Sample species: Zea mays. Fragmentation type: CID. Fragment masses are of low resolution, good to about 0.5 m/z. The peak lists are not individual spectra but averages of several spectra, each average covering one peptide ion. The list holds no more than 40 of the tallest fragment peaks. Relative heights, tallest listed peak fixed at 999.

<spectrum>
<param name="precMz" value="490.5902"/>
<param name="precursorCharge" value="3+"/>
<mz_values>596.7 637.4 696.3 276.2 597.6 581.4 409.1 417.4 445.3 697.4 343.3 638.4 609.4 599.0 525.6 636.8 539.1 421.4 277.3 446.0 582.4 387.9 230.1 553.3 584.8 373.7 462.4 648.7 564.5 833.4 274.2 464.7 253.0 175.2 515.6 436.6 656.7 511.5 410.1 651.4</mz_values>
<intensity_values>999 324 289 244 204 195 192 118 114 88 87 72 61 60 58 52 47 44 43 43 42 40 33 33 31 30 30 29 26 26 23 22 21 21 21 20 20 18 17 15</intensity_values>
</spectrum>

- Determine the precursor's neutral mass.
  1468.749 Da, i.e. (m/z − 1.00728) × 3.

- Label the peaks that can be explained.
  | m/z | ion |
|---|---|
| 175.2 | y1 |
| 274.2 | y2 |
| 421.4 | y3 |
| 581.4 | y4 |
| 696.3 | y5 |
| 833.4 | y6 |
| 417.4 | y6²⁺ |
| 564.5 | y8²⁺ |
| 343.3 | b1 |
| 637.4 | b3 |
| 387.9 | b4²⁺ |
| 445.3 | b5²⁺ |
| 599.0 | b7²⁺ |
| 462.4 | a2 |
| 609.4 | a3 |
| 582.4 | y4 M+1 |
| 638.4 | b3 M+1 |
| 697.4 | y5 M+1 |

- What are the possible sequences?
  (tmt)-LFFHDC(cam)FVR
Est. probability: 99%
Close rivals: -

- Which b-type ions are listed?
  b1, b3, b4, b5 and b7.